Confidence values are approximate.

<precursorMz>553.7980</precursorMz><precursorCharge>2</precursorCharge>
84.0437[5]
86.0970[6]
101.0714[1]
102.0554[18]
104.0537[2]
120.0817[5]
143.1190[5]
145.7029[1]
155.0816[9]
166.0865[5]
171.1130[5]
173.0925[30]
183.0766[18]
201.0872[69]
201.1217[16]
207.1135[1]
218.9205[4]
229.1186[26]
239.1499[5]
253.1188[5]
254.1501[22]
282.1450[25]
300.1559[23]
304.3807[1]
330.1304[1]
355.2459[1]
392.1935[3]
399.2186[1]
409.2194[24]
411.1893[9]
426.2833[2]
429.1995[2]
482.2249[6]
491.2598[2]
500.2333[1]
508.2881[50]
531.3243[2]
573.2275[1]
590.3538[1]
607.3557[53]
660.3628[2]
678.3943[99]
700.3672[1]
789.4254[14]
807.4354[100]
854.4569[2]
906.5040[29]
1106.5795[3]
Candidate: EAVEAVVRSF
Confidence: 99%
Modified residues: none | Calculated mass: 1105.5768 Da | Explained intensity: 91% | Backbone bonds with an ion: 8 of 9 | Protein: LIX1-like protein (LIX1L, Q8IVB5) | Location: 79-88 | Residues the ladder does not order: E1-A2
Annotation: Imm-E-18 = 84.0437 | a1 = 102.0554 | Imm-F = 120.0817 | int AV-28 = 143.1190 | y1 = 166.0865 | int AV = 171.1130 | a2 = 173.0925 | b2-18 = 183.0766 | b2 = 201.0872 | int VE-28 = 201.1217 | int VE = 229.1186 | y2 = 253.1188 | b3-18 = 282.1450 | b3 = 300.1559 | int VVR = 355.2459 | y3-17 = 392.1935 | y3 = 409.2194 | b4-18 = 411.1893 | int AVVR = 426.2833 | b4 = 429.1995 | b5-18 = 482.2249 | y4-17 = 491.2598 | b5 = 500.2333 | y4 = 508.2881 | y5 = 607.3557 | y6 = 678.3943 | y7-18 = 789.4254 | y7 = 807.4354 | y8 = 906.5040 | precursor = 1106.5795

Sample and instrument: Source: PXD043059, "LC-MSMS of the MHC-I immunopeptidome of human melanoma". Species: Homo sapiens. Experimental condition: extract: MHC class I immunoprecipitated peptides. A protease was not used on the sample before the peptides were measured. Which instrument? orbitrap.